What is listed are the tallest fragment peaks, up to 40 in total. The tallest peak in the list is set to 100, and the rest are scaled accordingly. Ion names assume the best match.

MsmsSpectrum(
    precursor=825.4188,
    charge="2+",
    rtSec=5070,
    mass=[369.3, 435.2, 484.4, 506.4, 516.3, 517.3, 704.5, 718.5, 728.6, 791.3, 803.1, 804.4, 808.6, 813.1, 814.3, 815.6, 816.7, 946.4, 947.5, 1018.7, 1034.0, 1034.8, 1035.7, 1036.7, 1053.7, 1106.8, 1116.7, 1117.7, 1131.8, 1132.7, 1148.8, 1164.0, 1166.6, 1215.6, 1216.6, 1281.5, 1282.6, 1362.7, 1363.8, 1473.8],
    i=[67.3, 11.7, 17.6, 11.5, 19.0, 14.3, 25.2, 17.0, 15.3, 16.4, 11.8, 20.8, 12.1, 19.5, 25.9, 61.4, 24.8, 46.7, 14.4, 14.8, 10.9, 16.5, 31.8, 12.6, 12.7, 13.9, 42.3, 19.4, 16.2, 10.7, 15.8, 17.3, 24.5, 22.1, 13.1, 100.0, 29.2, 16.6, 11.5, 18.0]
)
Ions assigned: 369.3 -> y3; 435.2 -> b3; 484.4 -> y4; 506.4 -> a4; 516.3 -> b4-18; 704.5 -> b6; 728.6 -> y6; 815.6 -> y7; 946.4 -> y8; 947.5 -> y8 M+1; 1053.7 -> b9; 1116.7 -> y10; 1117.7 -> y10 M+1; 1166.6 -> b10; 1215.6 -> y11; 1216.6 -> y11 M+1; 1281.5 -> b11; 1282.6 -> b11 M+1; 1362.7 -> y12; 1363.8 -> y12 M+1
Leading candidate: LC[+71.0371]FVGLMSMIDPPR
Chance of being right: 75%
Alternatives: n/a
Precursor neutral mass: 1648.823 Da

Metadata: This sample is of Mus musculus origin. The sample: run type: fraction series; material: brain; extract: whole proteome, in-gel tryptic digest; fraction: 5. Proteins were digested with trypsin. Acquired on LTQ Orbitrap with CID. MS2 resolution: low (0.5 m/z tolerance).